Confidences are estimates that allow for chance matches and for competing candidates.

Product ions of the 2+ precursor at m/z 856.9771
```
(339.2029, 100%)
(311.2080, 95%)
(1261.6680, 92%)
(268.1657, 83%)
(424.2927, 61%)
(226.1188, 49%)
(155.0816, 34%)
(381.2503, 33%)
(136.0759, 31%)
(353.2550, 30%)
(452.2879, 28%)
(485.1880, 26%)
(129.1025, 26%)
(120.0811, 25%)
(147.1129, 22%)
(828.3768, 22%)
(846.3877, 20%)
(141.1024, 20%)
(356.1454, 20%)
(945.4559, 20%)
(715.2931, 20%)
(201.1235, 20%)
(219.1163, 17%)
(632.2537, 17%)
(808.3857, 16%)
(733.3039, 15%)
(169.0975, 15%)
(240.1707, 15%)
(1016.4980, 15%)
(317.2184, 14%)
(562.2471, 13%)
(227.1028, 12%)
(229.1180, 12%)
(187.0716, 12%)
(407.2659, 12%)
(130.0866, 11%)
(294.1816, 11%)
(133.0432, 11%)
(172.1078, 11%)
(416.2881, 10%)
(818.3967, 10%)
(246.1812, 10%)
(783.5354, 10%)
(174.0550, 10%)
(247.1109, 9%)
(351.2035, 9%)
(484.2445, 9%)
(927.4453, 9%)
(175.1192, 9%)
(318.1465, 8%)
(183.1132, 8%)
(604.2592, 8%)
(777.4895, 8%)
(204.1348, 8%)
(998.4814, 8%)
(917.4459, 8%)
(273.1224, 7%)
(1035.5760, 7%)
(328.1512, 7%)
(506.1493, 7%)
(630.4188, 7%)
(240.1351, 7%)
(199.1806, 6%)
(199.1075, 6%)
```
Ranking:
- APGLIPEEEFTLVAVK, 99%
Mods: none; Elemental formula: C80H129N17O24; Error: +0.0 ppm; Explained intensity: 61%; Backbone bonds with an ion: 11 of 15; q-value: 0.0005
Peak identities:
m/z 147.11: y1
m/z 246.18: y2
m/z 317.22: y3
m/z 416.29: y4
m/z 630.42: y6
m/z 777.49: y7
m/z 1035.58: y9
m/z 1261.67: y11
m/z 169.10: b2
m/z 226.12: b3
m/z 339.20: b4
m/z 452.29: b5
m/z 129.10: y1-18
m/z 130.09: y1-17
m/z 141.10: a2
m/z 311.21: a4
m/z 424.29: a5
m/z 268.17: int(PGL)
m/z 356.15: int(PEE)
m/z 381.25: int(PGLI)
m/z 485.19: int(PEEE)
m/z 632.25: int(PEEEF)
m/z 733.30: int(PEEEFT)
m/z 120.08: immonium F

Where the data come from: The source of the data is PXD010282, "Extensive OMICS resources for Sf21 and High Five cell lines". Species listed for the study: Spodoptera frugiperda and Trichoplusia ni. For digestion, trypsin was used. Multiply charged fragments may be listed at their singly charged m/z, since the data were charge-deconvoluted.